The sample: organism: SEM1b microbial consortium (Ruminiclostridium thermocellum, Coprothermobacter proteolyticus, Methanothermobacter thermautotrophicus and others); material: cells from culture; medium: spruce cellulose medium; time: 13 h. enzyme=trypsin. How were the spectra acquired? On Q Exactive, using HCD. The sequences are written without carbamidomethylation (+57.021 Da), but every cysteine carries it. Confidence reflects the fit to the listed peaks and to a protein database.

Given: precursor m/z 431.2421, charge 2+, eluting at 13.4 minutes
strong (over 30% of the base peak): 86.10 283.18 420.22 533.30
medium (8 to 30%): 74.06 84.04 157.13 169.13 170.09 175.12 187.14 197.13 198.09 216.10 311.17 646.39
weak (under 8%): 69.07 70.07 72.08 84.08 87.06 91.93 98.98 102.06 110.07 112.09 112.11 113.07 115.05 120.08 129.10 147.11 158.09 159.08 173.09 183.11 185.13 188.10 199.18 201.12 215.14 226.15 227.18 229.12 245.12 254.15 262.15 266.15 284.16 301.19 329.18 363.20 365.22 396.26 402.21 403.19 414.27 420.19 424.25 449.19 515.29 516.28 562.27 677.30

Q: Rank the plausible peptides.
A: GGTILGTSR (confidence 99%)

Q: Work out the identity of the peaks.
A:
86.10	L/I immonium
533.30	y5+
420.22	y4+
216.10	b3+
311.17	b4-H2O+
198.09	b3-H2O+
187.14	TI-CO internal
74.06	T immonium
646.39	y6+
175.12	y1+
197.13	TI-H2O internal
199.18	IL-CO internal
329.18	b4+
363.20	y3+
188.10	a3+
245.12	y2-NH3+
402.21	y4-H2O+
301.19	a4+
215.14	TI internal
227.18	IL internal
403.19	y4-NH3+
516.28	y5-NH3+
158.09	y1-NH3+
159.08	GT internal
424.25	b5-H2O+
262.15	y2+
87.06	a2+
112.09	R-NH3 immonium
515.29	y5-H2O+
365.22	y7-H2O++
115.05	b2+